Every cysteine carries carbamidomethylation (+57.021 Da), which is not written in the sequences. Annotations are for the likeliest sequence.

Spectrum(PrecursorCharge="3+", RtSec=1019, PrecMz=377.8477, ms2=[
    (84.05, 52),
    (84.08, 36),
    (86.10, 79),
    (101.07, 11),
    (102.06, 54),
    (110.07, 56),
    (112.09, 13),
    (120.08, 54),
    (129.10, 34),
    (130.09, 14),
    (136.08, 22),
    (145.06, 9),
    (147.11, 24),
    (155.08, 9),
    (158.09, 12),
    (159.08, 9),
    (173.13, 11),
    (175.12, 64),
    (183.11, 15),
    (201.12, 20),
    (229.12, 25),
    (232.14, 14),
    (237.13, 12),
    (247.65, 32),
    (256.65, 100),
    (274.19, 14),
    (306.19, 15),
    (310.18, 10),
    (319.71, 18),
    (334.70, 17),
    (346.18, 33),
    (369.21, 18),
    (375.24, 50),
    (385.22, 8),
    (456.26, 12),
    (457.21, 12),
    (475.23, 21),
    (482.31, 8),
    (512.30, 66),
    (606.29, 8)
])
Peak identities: y1 (175.12) | y2 (232.14) | y3 (346.18) | y4 (475.23) | b2 (229.12) | y1-NH3 (158.09) | b3-H2O (310.18) | a1 (102.06) | a2 (201.12) | imm(E-H2O) (84.05) | imm(R-NH3) (112.09)
Leading candidate: EVVEEAENGR
Probability correct: 0.99
Modifications: none | Share of listed intensity explained: 29% | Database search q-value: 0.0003 | Protein match: Prothymosin alpha (PTMA, P06454) | Precursor neutral mass: 1130.521 Da | Stretches of unproven order: E1-V2, V3-A6

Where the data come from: Species sampled: Homo sapiens. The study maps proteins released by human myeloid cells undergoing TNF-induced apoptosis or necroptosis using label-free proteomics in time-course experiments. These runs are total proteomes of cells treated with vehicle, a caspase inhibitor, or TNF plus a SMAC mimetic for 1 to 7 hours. The sample: treatment: vehicle (DMSO); time: 7 h; method: label-free. Protease: trypsin. For these spectra the fragmentation method was HCD.